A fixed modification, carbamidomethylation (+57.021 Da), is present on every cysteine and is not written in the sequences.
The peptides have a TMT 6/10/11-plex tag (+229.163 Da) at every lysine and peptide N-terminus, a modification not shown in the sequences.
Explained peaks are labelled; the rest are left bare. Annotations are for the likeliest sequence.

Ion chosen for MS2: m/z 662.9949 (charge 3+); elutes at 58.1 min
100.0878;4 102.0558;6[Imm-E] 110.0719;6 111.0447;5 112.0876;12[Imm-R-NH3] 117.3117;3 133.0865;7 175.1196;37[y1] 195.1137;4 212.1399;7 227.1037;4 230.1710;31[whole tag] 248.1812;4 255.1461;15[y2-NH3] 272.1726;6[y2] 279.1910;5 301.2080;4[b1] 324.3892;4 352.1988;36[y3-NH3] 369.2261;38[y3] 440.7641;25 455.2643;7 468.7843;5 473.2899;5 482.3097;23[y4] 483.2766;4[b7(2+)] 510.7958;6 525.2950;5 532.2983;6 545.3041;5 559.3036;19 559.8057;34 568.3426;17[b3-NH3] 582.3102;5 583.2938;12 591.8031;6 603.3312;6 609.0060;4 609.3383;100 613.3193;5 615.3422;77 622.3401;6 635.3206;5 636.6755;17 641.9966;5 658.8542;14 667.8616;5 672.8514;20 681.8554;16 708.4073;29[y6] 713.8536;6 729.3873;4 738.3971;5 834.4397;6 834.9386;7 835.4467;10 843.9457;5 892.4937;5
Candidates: {"AQRPPEGM(ox)S(ph)PELPPR": 0.99}
Molecular formula: C79[13C]4H137N23[15N]O28PS; Intensity explained: 33%; Protein match: Serine/threonine-protein kinase LMTK3 (Lmtk3, Q5XJV6); Protein positions: 224-238

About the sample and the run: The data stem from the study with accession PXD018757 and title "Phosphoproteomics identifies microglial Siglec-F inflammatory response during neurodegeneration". Sampled organism(s): Mus musculus. Recorded for this sample: method: TMT labelled, phosphopeptide enrichment, LC-MS/MS. The peptides result from digestion with trypsin. Note that fragmentation was by HCD.